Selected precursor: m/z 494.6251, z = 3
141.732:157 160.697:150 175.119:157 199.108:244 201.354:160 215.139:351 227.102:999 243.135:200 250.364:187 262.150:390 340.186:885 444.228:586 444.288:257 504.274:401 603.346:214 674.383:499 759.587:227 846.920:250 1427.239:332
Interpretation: ELIPELIAVIESR, 99%
Mods: none | Formula: C67H116N16O21 | Theoretical neutral mass: 1480.8501 Da | Mass error: +2.3 ppm | Measured neutral mass: 1480.853 Da
Assignments:
y1 175.12
y2 262.15
y4 504.27
y5 603.35
y6 674.38
b2 243.14
a2 215.14
int IPE 340.19

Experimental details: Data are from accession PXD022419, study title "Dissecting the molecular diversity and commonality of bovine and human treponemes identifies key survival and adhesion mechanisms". Proteins were proteolysed with trypsin. Mass spectrometer: Q Exactive.